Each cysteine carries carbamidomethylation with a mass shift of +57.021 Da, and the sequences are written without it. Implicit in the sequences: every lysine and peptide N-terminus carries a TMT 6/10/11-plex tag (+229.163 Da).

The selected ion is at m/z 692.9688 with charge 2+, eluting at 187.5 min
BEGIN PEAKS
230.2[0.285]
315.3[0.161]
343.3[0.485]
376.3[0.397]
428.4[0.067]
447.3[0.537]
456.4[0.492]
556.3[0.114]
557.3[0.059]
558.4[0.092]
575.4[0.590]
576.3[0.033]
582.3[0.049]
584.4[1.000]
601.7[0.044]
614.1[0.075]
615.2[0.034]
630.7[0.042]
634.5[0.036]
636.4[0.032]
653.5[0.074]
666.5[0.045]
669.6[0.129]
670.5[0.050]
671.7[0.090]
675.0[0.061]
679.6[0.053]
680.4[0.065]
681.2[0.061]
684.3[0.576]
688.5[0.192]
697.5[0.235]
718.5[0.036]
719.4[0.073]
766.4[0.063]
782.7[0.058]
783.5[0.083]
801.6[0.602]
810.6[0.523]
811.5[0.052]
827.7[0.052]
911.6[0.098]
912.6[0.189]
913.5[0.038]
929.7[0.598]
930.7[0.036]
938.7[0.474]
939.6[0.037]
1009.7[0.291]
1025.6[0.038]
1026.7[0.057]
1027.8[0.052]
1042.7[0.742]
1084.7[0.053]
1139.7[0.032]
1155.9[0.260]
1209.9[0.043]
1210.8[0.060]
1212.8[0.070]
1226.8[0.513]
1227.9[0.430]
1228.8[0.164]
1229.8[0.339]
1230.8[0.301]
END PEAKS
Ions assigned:
- a1, 315.3
- b1, 343.3
- y1, 376.3
- a2, 428.4
- y2, 447.3
- b2, 456.4
- y3-NH3, 558.4
- y3, 575.4
- y3 iso1, 576.3
- b3, 584.4
- a4, 669.6
- b4-H2O, 679.6
- precursor-H2O++, 684.3
- y4, 688.5
- b4, 697.5
- a5, 782.7
- y5, 801.6
- b5, 810.6
- b5 iso1, 811.5
- y6-NH3, 912.6
- y6-NH3 iso1, 913.5
- y6, 929.7
- y6 iso1, 930.7
- b6, 938.7
- b6 iso1, 939.6
- b7, 1009.7
- y7, 1042.7
Interpretation: LLQLLQAK
How sure: high, 99%
PTMs: only the fixed ones | Formula: C59[13C]8H119N13[15N]2O15 | Theoretical neutral mass: 1383.9219 Da | Mass error: +0.8 ppm | Share of listed intensity explained: 68% | Organism: Homo sapiens | Observed mass: 1383.923 Da | Residues whose order the peaks leave open: none

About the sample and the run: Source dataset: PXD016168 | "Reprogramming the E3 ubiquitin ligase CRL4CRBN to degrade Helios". Source species: Homo sapiens. Experimental condition: run type: fraction series; strain: Jurkat; material: cells; health: T-cell acute lymphoblastic leukemia cell line; time: 4 hours; tmt channels: vehicle (DMSO) x3, ALV1 1 µM, ALV2 1 µM; fraction: 8. Proteolysis was carried out with trypsin. Instrument: Orbitrap Fusion Lumos; fragmentation: CID. MS2 resolution: low (0.5 m/z tolerance).